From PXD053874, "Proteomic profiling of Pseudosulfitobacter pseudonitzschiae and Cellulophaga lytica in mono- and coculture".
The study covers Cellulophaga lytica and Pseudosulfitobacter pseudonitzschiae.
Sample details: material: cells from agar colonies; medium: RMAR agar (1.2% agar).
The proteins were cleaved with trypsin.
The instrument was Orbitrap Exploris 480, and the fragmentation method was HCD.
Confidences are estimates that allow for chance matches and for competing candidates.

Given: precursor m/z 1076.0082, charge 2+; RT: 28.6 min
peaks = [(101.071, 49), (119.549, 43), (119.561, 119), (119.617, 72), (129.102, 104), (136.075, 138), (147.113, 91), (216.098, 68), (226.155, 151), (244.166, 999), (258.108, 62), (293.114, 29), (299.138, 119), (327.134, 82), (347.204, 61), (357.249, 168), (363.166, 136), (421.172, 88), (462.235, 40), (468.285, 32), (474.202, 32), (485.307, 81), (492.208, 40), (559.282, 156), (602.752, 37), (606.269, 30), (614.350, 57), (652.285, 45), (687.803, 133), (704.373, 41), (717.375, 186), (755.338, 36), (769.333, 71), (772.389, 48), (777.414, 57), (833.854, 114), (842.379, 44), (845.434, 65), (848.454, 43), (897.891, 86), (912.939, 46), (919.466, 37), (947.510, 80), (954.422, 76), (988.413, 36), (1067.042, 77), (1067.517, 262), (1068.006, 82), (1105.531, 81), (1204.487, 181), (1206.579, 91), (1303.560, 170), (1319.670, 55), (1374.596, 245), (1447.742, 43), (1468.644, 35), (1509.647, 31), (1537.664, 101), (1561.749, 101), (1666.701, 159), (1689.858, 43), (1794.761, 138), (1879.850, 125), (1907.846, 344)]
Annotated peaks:
m/z 147.113: y1
m/z 244.166: y2
m/z 357.249: y3
m/z 485.307: y4
m/z 614.350: y5
m/z 777.414: y6
m/z 848.454: y7
m/z 947.510: y8
m/z 717.375: y12(2+)
m/z 912.939: y15(2+)
m/z 327.134: b2
m/z 474.202: b3
m/z 988.413: b7
m/z 1204.487: b9
m/z 602.752: b9(2+)
m/z 1303.560: b10
m/z 652.285: b10(2+)
m/z 1374.596: b11
m/z 687.803: b11(2+)
m/z 1537.664: b12
m/z 769.333: b12(2+)
m/z 1666.701: b13
m/z 833.854: b13(2+)
m/z 1794.761: b14
m/z 897.891: b14(2+)
m/z 1907.846: b15
m/z 954.422: b15(2+)
m/z 129.102: y1-H2O
m/z 226.155: y2-H2O
m/z 468.285: y4-NH3
m/z 299.138: a2
m/z 1879.850: a15
m/z 258.108: int EQ
m/z 293.114: int YE
m/z 421.172: int YEQ
m/z 492.208: int AYEQ
m/z 101.071: imm Q
m/z 136.075: imm Y
Hits: {"YYFEDNRTDVAYEQLPK": "99%"}
Modifications: none
Precursor error: +2.9 ppm
Cleavages seen: 12 of 16
Protein: Peptidoglycan glycosyltransferase (Celly_1413, F0RHX6)
Residues: 74-90
Organism: Cellulophaga lytica
Residues whose order the peaks leave open: E4-D5, N6-R7, T8-D9
Looks chimeric with: TNFVKNQLTGEFGGVPDTAR (2+, m/z 1076.05): b2 216.098, y3 347.204, b3 363.166, b4 462.235, y5 559.282, b6 704.373, y9 919.466, y11 1105.531, y12 1206.579, b16 1689.858